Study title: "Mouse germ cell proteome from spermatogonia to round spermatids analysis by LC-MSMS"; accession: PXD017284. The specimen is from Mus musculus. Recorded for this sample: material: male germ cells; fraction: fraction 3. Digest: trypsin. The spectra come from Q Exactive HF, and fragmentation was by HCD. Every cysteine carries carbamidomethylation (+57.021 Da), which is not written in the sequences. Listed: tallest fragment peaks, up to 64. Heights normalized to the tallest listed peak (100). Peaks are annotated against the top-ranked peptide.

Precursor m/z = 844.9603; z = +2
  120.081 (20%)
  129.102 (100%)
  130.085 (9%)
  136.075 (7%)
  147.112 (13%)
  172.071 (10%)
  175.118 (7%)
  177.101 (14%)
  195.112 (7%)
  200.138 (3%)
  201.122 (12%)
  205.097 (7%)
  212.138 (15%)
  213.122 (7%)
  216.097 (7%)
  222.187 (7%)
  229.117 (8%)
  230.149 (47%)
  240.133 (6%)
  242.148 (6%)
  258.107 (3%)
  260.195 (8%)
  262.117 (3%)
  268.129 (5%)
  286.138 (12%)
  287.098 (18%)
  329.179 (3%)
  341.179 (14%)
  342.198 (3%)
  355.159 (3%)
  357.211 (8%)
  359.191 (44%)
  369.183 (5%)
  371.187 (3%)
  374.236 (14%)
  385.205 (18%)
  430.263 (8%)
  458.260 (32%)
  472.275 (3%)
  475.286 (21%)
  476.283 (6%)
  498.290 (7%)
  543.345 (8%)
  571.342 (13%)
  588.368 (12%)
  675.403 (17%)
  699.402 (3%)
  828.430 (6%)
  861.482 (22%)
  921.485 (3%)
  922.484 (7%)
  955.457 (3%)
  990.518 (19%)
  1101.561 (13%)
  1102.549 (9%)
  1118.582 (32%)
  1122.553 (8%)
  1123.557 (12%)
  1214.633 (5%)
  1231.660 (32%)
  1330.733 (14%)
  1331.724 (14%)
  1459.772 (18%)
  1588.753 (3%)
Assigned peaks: 129.102: y1-H2O; 230.149: b2; 359.191: b3; 1231.660: y10; 458.260: b4; 1118.582: y9; 861.482: y7; 475.286: y4; 990.518: y8; 1459.772: y12; 675.403: y6; 212.138: b2-H2O; 374.236: y3; 1330.733: y11; 341.179: b3-H2O; 1101.561: b9; 147.112: y1; 571.342: b5; 201.122: internal SL; 588.368: y5; 130.085: y1-NH3; 260.195: y2; 357.211: y3-NH3; 543.345: a5; 229.117: internal EV; 430.263: a4; 213.122: b2-NH3; 216.097: internal TN; 242.148: internal IQ; 1214.633: b10; 342.198: internal EVI; 329.179: internal LTN; 258.107: internal QE; 699.402: b6
Peptide candidates:
1) TKEVIQEWSLTNIK | 99%
Modified residues: none
Elemental formula: C76H125N19O24
Calculated mass: 1687.9145 Da
Precursor error: -5.0 ppm
Backbone bonds with an ion: 12 of 13
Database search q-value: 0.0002
Taxon: Mus musculus